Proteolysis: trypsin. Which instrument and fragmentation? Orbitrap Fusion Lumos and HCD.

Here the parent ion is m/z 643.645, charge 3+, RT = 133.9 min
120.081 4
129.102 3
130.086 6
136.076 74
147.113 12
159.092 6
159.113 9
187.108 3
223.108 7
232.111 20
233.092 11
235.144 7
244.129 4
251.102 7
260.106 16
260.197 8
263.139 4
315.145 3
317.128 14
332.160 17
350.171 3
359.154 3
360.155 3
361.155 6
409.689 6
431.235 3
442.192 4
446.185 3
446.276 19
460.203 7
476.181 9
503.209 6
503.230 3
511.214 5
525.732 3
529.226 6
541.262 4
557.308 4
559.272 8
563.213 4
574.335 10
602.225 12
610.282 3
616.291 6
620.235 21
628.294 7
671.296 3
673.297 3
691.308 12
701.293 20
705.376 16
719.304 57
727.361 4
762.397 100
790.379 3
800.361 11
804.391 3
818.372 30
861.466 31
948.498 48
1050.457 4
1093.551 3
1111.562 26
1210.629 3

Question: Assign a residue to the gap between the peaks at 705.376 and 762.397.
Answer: The distance between the peaks is 57.021, which fits the residue mass of glycine (G), 57.021.

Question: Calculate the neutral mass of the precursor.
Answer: 1927.913 Da, calculated as (m/z − 1.00728) × 3.

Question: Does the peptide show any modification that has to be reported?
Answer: Yes. Reportable: carbamidomethylation on C1.

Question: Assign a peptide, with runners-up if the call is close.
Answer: C[+57.0215]VTDSGVVYSVGMQWLK
Certainty: 0.99

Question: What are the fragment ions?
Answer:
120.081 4 n/a
129.102 3 y1-H2O+
130.086 6 y1-NH3+
136.076 74 immonium Y
147.113 12 y1+
159.092 6 immonium W
159.113 9 SV-CO internal
187.108 3 SV internal
223.108 7 YS-CO internal
232.111 20 a2+
233.092 11 YS-H2O internal
235.144 7 VY-CO internal
244.129 4 SGV internal
251.102 7 YS internal
260.106 16 b2+
260.197 8 y2+
263.139 4 VY internal
315.145 3 QW internal
317.128 14 GMQ internal
332.160 17 VYS-H2O internal
350.171 3 VYS internal
359.154 3 DSGV internal
360.155 3 n/a
361.155 6 b3+
409.689 6 n/a
431.235 3 y7++
442.192 4 n/a
446.185 3 MQW internal
446.276 19 y3+
460.203 7 n/a
476.181 9 b4+
503.209 6 GMQW internal
503.230 3 n/a
511.214 5 n/a
525.732 3 n/a
529.226 6 n/a
541.262 4 n/a
557.308 4 y4-NH3+
559.272 8 MQWL internal
563.213 4 b5+
574.335 10 y4+
602.225 12 b6-H2O+
610.282 3 n/a
616.291 6 n/a
620.235 21 b6+
628.294 7 n/a
671.296 3 n/a
673.297 3 n/a
691.308 12 a7+
701.293 20 b7-H2O+
705.376 16 y5+
719.304 57 b7+
727.361 4 n/a
762.397 100 y6+
790.379 3 a8+
800.361 11 b8-H2O+
804.391 3 n/a
818.372 30 b8+
861.466 31 y7+
948.498 48 y8+
1050.457 4 b10-H2O+
1093.551 3 y9-H2O+
1111.562 26 y9+
1210.629 3 y10+

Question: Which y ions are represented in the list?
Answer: y1, y2, y3, y4, y5, y6, y7, y8, y9 and y10.